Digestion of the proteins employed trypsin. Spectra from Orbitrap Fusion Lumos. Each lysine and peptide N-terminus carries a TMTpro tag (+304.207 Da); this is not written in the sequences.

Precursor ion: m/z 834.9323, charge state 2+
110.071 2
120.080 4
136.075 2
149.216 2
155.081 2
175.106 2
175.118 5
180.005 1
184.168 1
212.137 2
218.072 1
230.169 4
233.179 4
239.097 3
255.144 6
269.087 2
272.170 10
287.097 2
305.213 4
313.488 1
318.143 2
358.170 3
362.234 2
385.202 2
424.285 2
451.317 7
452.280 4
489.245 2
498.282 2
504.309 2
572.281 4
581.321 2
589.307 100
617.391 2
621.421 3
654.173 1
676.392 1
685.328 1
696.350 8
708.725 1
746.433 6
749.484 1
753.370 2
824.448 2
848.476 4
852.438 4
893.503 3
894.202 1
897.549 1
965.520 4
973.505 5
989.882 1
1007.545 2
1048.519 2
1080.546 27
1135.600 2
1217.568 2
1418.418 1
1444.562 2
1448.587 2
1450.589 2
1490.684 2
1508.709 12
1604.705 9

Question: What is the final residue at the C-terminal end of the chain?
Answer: Arginine [R].

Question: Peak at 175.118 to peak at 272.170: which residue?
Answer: For a gap of 97.052, the match is proline (P), with residue mass 97.053.

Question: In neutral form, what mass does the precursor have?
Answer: M = (m/z − 1.00728) × 2 = 1667.850 Da.

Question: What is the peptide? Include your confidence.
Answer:
  FEDGVLDPGYPR (prob. 0.99)

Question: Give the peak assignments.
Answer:
- y1 +R, 175.118
- y2 +P, 272.170
- y5 +PGY, 589.307
- y9, 973.505
- y11 +ED, 1217.568
- b1 +F, 452.280
- b2 +E, 581.321
- b3 +D, 696.350
- b4 +G, 753.370
- b5 +V, 852.438
- b6 +L, 965.520
- b7 +D, 1080.546
- y2-NH3, 255.144
- y5-NH3, 572.281
- a1, 424.285
- a5, 824.448
- PG internal, 155.081
- PGY internal, 318.143
- F immonium, 120.080
- Y immonium, 136.075
- whole tag, 305.213

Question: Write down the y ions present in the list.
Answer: y1, y2, y5, y9 and y11.

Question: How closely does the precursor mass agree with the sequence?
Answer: With a calculated m/z of 834.9313, the error comes to +1.2 ppm.

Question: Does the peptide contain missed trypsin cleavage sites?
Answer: Count: 0.